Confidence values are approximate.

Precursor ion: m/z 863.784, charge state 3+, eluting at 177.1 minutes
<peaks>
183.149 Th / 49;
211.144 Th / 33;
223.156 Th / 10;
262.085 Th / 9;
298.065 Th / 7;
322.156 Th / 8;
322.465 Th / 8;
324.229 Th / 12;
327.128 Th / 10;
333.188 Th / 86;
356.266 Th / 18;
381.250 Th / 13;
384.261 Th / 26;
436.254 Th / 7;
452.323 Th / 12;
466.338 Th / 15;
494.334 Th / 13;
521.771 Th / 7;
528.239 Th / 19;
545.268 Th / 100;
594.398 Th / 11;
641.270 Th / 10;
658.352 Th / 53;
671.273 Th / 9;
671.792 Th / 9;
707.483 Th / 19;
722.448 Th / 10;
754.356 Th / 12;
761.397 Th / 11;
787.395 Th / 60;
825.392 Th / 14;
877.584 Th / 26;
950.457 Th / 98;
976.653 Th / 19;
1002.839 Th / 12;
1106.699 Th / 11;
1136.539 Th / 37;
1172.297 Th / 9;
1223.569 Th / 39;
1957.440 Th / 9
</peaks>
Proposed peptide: KVGVPILGLVENM[Oxidation]SWYELPDGTR (very strong, 99%)
PTMs: oxidation on M13
Elemental formula: C117H185N29O35S
Intensity explained: 73%
Protein match: Iron-sulfur cluster carrier protein (CT1785, Q8KBK2)
Location: 279-301
Taxon: Chlorobaculum tepidum
Observed mass: 2588.330 Da
Order not shown by the fragments: K1-V4, P5-I6, G8-L9, E11-M13, P19-D20, G21-R23
Annotation:
m/z 333.188: y_3
m/z 545.268: y_5
m/z 658.352: y_6
m/z 787.395: y_7
m/z 950.457: y_8
m/z 1136.539: y_9
m/z 1223.569: y_10
m/z 384.261: b_4
m/z 594.398: b_6
m/z 707.483: b_7
m/z 877.584: b_9
m/z 976.653: b_10
m/z 528.239: y_5-NH3
m/z 211.144: b_2-NH3
m/z 356.266: a_4
m/z 262.085: int NM[Oxidation]
m/z 324.229: int PIL
m/z 381.250: int PILG
m/z 494.334: int PILGL

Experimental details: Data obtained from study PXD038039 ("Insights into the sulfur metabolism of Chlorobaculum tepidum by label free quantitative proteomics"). The sample under study is from Chlorobaculum tepidum TLS. Conditions of this sample: material: whole cell lysate; time: 40 hours post incubation. Proteolysis: trypsin. Fragmented using HCD.